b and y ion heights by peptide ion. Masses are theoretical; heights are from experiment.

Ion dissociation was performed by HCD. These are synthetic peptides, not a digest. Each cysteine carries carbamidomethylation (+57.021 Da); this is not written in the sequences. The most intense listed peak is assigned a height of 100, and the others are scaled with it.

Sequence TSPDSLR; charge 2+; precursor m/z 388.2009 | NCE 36
175.119 46 y1
189.087 22 b2
288.203 6 y2
294.161 28 y5++
375.235 97 y3
490.262 100 y4
587.315 67 y5
674.347 5 y6

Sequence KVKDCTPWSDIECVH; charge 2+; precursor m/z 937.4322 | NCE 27
156.077 100 y1
228.171 9 b2
255.145 18 y2
356.266 14 b3
415.176 24 y3
471.293 15 b4
544.218 15 y4
609.285 5 b10++
631.323 5 b5
657.302 21 y5
730.348 4 b12++
732.371 33 b6
772.329 11 y6
810.363 13 b13++
823.851 66 y13++
859.361 12 y7
859.897 31 b14++
873.385 23 y14++
1015.503 8 b8
1142.494 50 y9
1217.562 14 b10
1243.541 6 y10
1330.646 5 b11
1403.572 9 y11
1518.599 5 y12

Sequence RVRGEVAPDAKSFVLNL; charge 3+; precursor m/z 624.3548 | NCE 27
132.102 31 y1
206.643 2 b3++
246.145 57 y2
299.675 9 b5++
349.209 4 b6++
359.229 18 y3
384.727 18 b7++
458.297 2 y4
490.767 90 b9++
526.286 34 b10++
590.333 70 b11++
633.849 14 b12++
707.383 33 b13++
756.918 100 b14++
813.460 87 b15++
870.481 11 b16++
891.530 7 y8

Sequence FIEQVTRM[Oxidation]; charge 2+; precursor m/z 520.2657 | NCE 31
166.053 22 y1
261.160 36 b2
322.154 8 y2
390.202 6 b3
423.202 29 y3
437.743 1 b7++
446.731 2 y7++
518.261 4 b4
522.270 25 y4
650.329 31 y5
779.372 100 y6
874.478 4 b7
892.456 8 y7

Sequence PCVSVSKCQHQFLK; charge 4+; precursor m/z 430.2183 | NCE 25
147.113 37 y1
258.091 25 b2
260.197 11 y2
268.166 4 y4++
336.695 5 y5++
357.159 18 b3
363.527 2 y8+++
392.538 21 y9+++
395.183 14 b10+++
407.265 19 y3
425.561 6 y10+++
437.869 39 b11+++
444.191 48 b4
454.571 6 y11+++
459.712 3 b8++
480.740 27 y7++
486.892 22 b12+++
487.594 14 y12+++
523.742 5 b9++
524.587 8 b13+++
535.324 21 y4
540.938 42 y13+++
543.260 9 b5
544.787 27 y8++
588.303 100 y9++
592.271 15 b10++
630.292 3 b6
637.837 18 y10++
656.300 13 b11++
672.383 7 y5
681.353 56 y11++
729.834 14 b12++
730.888 4 y12++
800.441 4 y6
960.472 10 y7

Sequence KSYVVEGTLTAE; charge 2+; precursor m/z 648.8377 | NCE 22
148.060 60 y1
216.134 2 b2
219.098 100 y2
320.145 44 y3
379.198 4 b3
432.727 3 b8++
433.229 12 y4
478.266 32 b4
489.269 6 b9++
534.277 2 y5
539.793 46 b10++
575.311 17 b11++
577.334 46 b5
591.298 17 y6
706.377 30 b6
720.341 29 y7
763.398 5 b7
819.409 19 y8
864.446 23 b8
918.478 2 y9
977.530 69 b9
1078.578 90 b10
1081.541 1 y10
1149.615 39 b11

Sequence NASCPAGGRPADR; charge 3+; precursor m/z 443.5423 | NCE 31
175.119 33 y1
186.087 15 b2
273.119 2 b3
364.694 7 y7++
400.212 8 y8++
448.738 77 y9++
458.236 7 y4
520.241 5 b11++
528.754 36 y10++
572.270 100 y11++
607.788 18 y12++

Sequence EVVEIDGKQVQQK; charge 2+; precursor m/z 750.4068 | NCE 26
229.118 75 b2
275.171 25 y2
328.187 25 b3
403.230 12 y3
457.229 50 b4
502.298 12 y4
522.296 12 y9++
586.817 38 y10++
630.357 12 y5
636.351 100 y11++
685.886 12 y12++
815.473 38 y7
930.500 62 y8
1043.584 38 y9
1172.627 38 y10
1271.695 12 y11

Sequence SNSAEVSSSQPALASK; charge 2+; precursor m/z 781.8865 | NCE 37
147.113 8 y1
202.082 46 b2
234.145 23 y2
289.114 24 b3
305.182 30 y3
360.151 7 b4
418.266 22 y4
489.194 9 b5
489.303 4 y5
586.356 100 y6
588.262 3 b6
714.414 1 y7
801.446 10 y8
888.479 12 y9
975.511 38 y10
1074.579 16 y11
1203.622 8 y12
1274.659 2 y13

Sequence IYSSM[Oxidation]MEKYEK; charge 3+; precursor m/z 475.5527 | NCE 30
147.113 49 y1
276.155 14 y2
277.155 15 b2
439.219 19 y3
487.720 16 y7++
531.236 37 y8++
567.314 13 y4
574.752 100 y9++
575.251 57 b9++
656.283 47 y10++
696.356 19 y5
827.397 18 y6
974.432 14 y7
1061.464 15 y8